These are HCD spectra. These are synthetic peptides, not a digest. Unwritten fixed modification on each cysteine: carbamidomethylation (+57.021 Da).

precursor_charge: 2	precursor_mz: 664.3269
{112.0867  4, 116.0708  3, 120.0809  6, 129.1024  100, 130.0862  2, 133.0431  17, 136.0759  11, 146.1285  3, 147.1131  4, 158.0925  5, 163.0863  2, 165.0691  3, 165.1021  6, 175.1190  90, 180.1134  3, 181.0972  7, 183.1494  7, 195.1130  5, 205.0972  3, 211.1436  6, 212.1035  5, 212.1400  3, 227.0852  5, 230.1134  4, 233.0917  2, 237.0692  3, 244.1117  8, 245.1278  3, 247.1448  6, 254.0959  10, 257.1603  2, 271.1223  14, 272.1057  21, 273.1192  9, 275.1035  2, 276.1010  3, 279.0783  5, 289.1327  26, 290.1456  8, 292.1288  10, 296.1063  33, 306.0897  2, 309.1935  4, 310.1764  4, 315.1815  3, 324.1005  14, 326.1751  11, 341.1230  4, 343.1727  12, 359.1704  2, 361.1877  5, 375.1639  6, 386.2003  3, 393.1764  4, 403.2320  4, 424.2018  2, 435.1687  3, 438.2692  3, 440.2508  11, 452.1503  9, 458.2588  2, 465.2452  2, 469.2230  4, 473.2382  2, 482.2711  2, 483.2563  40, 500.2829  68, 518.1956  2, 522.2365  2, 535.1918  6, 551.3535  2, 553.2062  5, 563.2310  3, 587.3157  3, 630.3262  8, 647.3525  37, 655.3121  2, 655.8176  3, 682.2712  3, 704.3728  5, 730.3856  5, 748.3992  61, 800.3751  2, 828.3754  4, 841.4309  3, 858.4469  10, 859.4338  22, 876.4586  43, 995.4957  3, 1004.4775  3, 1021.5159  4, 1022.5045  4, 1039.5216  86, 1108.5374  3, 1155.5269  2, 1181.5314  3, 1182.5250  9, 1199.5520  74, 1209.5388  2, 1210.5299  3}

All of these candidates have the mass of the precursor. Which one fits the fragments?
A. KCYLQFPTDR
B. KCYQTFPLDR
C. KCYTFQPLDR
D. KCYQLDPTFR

Which one? B, KCYQTFPLDR.

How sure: near certain, 99%
Marked peaks: 112.09 is imm R-17; 120.08 is imm F; 133.04 is imm C(cam); 136.08 is imm Y; 158.09 is y(1)-17; 175.12 is y(1); 183.15 is internal PL-28; 211.14 is internal PL; 212.10 is internal QT-18; 230.11 is internal QT; 245.13 is internal FP; 271.12 is b(2)-18; 272.11 is b(2)-17; 273.12 is y(2)-17; 289.13 is b(2); 290.15 is y(2); 292.13 is internal YQ; 296.11 is internal CY-28; 324.10 is internal CY; 375.16 is internal YQT-18; 386.20 is y(3)-17; 393.18 is internal YQT; 403.23 is y(3); 424.20 is a(3); 435.17 is b(3)-17; 473.24 is internal FPLD; 482.27 is y(4)-18; 483.26 is y(4)-17; 500.28 is y(4); 553.21 is internal CYQT; 563.23 is b(4)-17; 630.33 is y(5)-17; 647.35 is y(5); 655.82 is precursor-17^2; 730.39 is y(6)-18; 748.40 is y(6); 800.38 is a(6); 828.38 is b(6); 858.45 is y(7)-18; 859.43 is y(7)-17; 876.46 is y(7); 1021.52 is y(8)-18; 1039.52 is y(8); 1181.53 is y(9)-18; 1182.53 is y(9)-17; 1199.55 is y(9)